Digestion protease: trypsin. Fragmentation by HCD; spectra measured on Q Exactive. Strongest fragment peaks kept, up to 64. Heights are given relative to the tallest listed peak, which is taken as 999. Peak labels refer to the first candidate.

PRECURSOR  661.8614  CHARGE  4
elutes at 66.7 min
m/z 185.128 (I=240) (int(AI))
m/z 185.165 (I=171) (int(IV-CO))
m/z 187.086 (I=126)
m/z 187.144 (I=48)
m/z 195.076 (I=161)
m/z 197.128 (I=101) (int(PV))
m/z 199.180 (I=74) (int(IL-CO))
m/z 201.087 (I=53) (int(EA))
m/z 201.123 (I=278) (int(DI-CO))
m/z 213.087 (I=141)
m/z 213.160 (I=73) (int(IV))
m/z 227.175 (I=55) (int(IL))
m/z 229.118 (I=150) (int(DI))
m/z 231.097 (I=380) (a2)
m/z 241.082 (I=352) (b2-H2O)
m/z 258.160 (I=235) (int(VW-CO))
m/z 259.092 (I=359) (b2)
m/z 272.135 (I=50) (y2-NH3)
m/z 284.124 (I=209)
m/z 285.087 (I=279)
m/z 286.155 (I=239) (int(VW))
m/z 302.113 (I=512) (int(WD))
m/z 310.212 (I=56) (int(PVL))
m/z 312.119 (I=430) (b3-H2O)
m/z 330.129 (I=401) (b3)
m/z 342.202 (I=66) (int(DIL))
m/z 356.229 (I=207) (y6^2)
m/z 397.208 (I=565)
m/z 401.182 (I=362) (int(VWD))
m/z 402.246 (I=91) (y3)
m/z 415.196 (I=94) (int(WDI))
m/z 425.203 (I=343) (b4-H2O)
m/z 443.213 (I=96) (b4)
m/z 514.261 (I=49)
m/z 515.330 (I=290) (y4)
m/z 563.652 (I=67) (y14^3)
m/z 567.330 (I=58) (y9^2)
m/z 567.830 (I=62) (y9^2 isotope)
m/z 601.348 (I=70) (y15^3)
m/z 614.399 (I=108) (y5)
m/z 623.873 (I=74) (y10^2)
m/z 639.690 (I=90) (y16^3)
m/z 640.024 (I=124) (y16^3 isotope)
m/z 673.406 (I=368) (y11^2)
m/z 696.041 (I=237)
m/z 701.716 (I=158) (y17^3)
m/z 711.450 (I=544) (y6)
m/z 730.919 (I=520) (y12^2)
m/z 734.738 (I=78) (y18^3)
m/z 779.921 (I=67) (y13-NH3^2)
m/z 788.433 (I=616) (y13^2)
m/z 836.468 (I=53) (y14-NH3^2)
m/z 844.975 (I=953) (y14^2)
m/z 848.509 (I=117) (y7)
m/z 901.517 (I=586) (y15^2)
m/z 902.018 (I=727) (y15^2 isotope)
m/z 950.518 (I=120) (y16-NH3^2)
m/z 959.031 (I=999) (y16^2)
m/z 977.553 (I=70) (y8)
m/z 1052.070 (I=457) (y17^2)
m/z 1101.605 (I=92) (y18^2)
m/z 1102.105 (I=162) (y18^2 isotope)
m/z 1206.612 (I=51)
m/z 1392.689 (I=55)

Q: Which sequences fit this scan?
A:
1) EEAIVWDILDDVIREHPVLLNR, probability 0.99

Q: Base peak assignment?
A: m/z 959.031 is y16^2: the last 16 residues (DILDDVIREHPVLLNR), charge 2+.

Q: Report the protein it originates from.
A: DNA-directed RNA polymerase subunit beta' (rpoC, B6ENR2), residues 404 to 425.

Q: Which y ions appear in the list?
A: y3, y4, y5, y6, y7, y8, y9, y10, y11, y12, y13, y14, y15, y16, y17 and y18.